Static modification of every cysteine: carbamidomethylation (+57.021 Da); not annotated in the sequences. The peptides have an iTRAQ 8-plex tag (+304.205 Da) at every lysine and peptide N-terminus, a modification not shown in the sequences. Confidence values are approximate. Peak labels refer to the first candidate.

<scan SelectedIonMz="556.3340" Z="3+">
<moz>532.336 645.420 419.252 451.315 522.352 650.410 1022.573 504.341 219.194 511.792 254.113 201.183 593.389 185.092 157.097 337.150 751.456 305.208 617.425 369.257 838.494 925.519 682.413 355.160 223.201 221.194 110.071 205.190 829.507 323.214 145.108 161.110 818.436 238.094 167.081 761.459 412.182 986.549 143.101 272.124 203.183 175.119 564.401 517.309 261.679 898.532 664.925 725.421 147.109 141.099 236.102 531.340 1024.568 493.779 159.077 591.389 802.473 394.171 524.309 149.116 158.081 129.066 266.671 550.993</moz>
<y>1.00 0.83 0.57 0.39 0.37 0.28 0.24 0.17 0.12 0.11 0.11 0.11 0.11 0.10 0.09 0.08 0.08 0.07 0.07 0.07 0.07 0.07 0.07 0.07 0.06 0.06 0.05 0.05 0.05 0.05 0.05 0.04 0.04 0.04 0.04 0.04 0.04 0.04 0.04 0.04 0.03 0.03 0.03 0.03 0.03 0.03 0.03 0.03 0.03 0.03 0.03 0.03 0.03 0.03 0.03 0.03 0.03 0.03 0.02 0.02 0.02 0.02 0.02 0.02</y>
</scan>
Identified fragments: y1 451.315; y2 522.352; y2++ 261.679; y3 593.389; y4 650.410; y5 751.456; y6 838.494; y7 925.519; y8 1022.573; y8++ 511.792; b1 419.252; b2 532.336; b3 645.420; b5 829.507; b6-H2O 898.532; a2 504.341; a3 617.425; internal GA 129.066; internal PS-CO 157.097; internal TG 159.077; internal PS-H2O 167.081; internal PS 185.092; internal PSS-H2O 254.113; internal PSS 272.124; tag ion 305.208
Match: NIIPSSTGAAK (prob. 0.99)
Modifications: only the fixed ones | Precursor error: -4.4 ppm | Matched intensity: 75% | Order taken from the database: none

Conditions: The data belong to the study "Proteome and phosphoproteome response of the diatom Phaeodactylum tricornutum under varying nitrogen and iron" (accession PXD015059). This sample is of Phaeodactylum tricornutum origin. Proteins were cut into peptides with trypsin. MS/MS acquired on LTQ Orbitrap Velos.